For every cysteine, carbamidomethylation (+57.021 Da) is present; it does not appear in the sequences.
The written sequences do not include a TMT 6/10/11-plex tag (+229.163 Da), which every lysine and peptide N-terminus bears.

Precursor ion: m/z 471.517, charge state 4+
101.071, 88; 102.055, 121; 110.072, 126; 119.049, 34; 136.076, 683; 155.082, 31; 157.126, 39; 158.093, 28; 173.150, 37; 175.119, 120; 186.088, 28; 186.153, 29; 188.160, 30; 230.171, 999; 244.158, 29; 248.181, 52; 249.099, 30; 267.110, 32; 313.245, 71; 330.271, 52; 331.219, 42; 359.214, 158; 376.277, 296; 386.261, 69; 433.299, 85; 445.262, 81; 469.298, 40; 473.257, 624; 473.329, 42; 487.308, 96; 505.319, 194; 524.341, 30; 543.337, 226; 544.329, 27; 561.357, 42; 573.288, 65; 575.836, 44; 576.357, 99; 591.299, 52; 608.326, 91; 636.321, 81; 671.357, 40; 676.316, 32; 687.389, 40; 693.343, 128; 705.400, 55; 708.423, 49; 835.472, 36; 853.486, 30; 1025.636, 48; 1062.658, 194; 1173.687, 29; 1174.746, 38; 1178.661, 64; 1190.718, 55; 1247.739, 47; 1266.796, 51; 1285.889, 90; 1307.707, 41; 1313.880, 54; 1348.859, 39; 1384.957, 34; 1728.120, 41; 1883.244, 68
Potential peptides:
  ENYGQKEAEK (prob. 99%)
Molecular formula: C74[13C]12H138N17[15N]3O26
Intensity explained: 69%
Cleavages seen: 9 of 9
Residues whose order the peaks leave open: none
Peak identities: 101.071 (immonium Q); 102.055 (immonium E); 136.076 (immonium Y); 158.093 (GQ-CO internal); 186.088 (GQ internal); 230.171 (tag ion); 244.158 (y2-H2O(2+)); 331.219 (a1); 359.214 (b1); 376.277 (y1); 445.262 (a2); 473.257 (b2); 487.308 (y2-H2O); 505.319 (y2); 576.357 (y3); 608.326 (a3); 636.321 (b3); 676.316 (b4-NH3); 687.389 (y4-H2O); 693.343 (b4); 705.400 (y4); 1062.658 (y5); 1173.687 (y6-NH3); 1178.661 (b6); 1190.718 (y6); 1247.739 (y7); 1307.707 (b7)

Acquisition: Organism: Homo sapiens. Sample conditions: strain: iPSC line with NKX2-1 GFP and SFTPC tdTomato reporters; material: iPSC-derived alveolar epithelial type 2 cells; genotype: doxycycline-inducible KRAS G12D in AAVS1; extract: whole proteome; tmt mix: doxycycline vs vehicle. Cleavage enzyme: trypsin. The data come from Q Exactive HF-X. The software merged each recognised isotope cluster into one peak at charge 1.